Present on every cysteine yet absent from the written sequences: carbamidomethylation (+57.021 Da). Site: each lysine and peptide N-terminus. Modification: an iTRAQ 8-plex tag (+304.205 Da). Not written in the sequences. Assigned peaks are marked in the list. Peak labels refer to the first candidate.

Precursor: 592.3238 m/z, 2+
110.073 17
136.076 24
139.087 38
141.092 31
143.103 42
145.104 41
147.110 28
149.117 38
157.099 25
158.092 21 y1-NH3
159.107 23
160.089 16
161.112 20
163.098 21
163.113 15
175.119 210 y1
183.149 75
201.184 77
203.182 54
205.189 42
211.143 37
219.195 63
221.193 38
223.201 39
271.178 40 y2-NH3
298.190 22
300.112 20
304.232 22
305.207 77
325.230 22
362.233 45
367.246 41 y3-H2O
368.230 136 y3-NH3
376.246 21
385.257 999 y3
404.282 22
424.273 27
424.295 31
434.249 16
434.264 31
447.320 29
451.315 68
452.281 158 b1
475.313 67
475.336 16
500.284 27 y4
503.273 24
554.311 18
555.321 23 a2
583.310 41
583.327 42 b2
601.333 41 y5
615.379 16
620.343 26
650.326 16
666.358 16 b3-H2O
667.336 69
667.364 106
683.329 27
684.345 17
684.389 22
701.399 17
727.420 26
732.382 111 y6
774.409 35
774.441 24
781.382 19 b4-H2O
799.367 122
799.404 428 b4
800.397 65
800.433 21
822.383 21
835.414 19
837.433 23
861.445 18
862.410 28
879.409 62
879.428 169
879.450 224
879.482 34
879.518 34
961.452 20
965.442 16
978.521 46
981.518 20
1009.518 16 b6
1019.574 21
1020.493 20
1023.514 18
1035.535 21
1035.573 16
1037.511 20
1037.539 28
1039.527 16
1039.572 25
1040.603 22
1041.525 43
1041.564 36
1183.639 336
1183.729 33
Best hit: FMTDPIR (95%)
Molecular formula: C46[13C]7H86N13[15N]O14S | Calculated mass: 1182.6374 Da | Precursor mass error: -3.7 ppm | Share of listed intensity explained: 41% | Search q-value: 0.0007 | Protein's organism: Felis catus | Neutral mass: 1182.633 Da

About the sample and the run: Species: Felis catus. Experimental condition: time: 7 days post-infection. Cleavage enzyme: trypsin. The spectra were recorded on TripleTOF 5600.